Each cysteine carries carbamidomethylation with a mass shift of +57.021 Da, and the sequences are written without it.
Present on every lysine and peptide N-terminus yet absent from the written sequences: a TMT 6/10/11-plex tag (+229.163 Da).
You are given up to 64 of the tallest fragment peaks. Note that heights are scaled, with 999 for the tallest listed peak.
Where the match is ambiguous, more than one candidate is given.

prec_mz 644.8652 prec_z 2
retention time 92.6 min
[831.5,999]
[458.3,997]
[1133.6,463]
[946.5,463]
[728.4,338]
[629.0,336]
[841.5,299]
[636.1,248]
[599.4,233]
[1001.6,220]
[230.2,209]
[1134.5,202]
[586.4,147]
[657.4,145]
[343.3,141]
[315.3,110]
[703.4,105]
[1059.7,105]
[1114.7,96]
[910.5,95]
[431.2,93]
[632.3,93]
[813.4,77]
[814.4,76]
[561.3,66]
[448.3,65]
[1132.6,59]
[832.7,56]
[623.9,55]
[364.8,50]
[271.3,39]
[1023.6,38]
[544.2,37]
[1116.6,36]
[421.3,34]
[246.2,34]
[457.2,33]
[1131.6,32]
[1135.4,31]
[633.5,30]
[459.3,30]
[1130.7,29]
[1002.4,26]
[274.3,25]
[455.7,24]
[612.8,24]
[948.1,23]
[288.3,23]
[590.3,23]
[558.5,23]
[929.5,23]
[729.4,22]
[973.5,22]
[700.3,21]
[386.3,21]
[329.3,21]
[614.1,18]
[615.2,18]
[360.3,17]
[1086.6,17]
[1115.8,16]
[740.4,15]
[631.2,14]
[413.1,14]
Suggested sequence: IDQAALCIR (99%)
Molecular formula: C52[13C]4H98N15[15N]O16S
Monoisotopic mass: 1287.7172 Da
Precursor mass error: -1.0 ppm
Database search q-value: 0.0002
Source protein: Highly reducing polyketide synthase sdnO (PAPYR_8743, A0ABQ8UFG9)
Protein positions: 433-441
Taxon: Paratrimastix pyriformis
Order not fixed by the main ion series: none
Marked peaks:
[831.5,999] y7
[458.3,997] b2
[1133.6,463] unknown
[946.5,463] y8
[728.4,338] b5
[629.0,336] unknown
[841.5,299] b6
[636.1,248] precursor-18^2
[599.4,233] unknown
[1001.6,220] b7
[230.2,209] unknown
[1134.5,202] unknown
[586.4,147] b3
[657.4,145] b4
[343.3,141] b1
[315.3,110] a1
[703.4,105] y6
[1059.7,105] unknown
[1114.7,96] b8
[910.5,95] unknown
[431.2,93] y3-17
[632.3,93] y5
[813.4,77] unknown
[814.4,76] unknown
[561.3,66] y4
[448.3,65] y3
[1132.6,59] unknown
[832.7,56] unknown
[623.9,55] unknown
[364.8,50] unknown
[271.3,39] unknown
[1023.6,38] unknown
[544.2,37] y4-17
[1116.6,36] unknown
[421.3,34] unknown
[246.2,34] unknown
[457.2,33] unknown
[1131.6,32] unknown
[1135.4,31] unknown
[633.5,30] unknown
[459.3,30] b2+i
[1130.7,29] unknown
[1002.4,26] b7+i
[274.3,25] unknown
[455.7,24] unknown
[612.8,24] unknown
[948.1,23] unknown
[288.3,23] y2
[590.3,23] unknown
[558.5,23] a3
[929.5,23] y8-17
[729.4,22] b5+i
[973.5,22] unknown
[700.3,21] unknown
[386.3,21] unknown
[329.3,21] unknown
[614.1,18] unknown
[615.2,18] unknown
[360.3,17] unknown
[1086.6,17] unknown
[1115.8,16] b8+i
[740.4,15] unknown
[631.2,14] unknown
[413.1,14] unknown

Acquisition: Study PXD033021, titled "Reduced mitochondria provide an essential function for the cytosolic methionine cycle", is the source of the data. This one is from Paratrimastix pyriformis. Proteolytic enzyme: trypsin. Spectra were recorded on Orbitrap Fusion using CID fragmentation. Fragment tolerance: 0.5 m/z.